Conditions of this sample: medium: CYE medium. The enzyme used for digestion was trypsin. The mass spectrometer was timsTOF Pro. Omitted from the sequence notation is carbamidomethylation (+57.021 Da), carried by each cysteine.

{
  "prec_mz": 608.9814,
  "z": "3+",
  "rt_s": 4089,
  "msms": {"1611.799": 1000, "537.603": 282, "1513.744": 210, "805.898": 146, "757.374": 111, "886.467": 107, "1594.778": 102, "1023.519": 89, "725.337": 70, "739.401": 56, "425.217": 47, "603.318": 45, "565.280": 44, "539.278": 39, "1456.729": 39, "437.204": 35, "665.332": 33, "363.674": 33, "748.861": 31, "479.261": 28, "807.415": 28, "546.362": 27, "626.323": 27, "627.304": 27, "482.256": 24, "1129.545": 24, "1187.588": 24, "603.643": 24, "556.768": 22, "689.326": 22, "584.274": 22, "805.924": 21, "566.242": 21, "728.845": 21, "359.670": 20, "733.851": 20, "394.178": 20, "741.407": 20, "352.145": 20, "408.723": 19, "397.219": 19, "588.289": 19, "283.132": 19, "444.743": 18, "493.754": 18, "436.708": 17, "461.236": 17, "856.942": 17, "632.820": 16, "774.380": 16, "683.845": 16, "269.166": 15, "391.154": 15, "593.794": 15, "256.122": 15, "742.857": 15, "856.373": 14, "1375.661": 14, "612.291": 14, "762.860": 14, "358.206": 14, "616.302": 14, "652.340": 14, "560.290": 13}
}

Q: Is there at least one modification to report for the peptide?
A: No modifications to list.

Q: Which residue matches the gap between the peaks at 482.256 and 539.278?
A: The observed gap, 57.022, agrees with the residue mass of glycine (G), 57.021.

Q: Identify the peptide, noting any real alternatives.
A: LTPGQAAYHFISGYTAK [99%]

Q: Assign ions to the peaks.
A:
- b9-18^2, 461.236
- b5-18, 479.261
- y4, 482.256
- y15^3, 537.603
- y5, 539.278
- y10^2, 593.794
- y6, 626.323
- y7, 739.401
- y14-17^2, 748.861
- y14^2, 757.374
- y15^2, 805.898
- y8, 886.467
- y9, 1023.519
- y13, 1456.729
- y14, 1513.744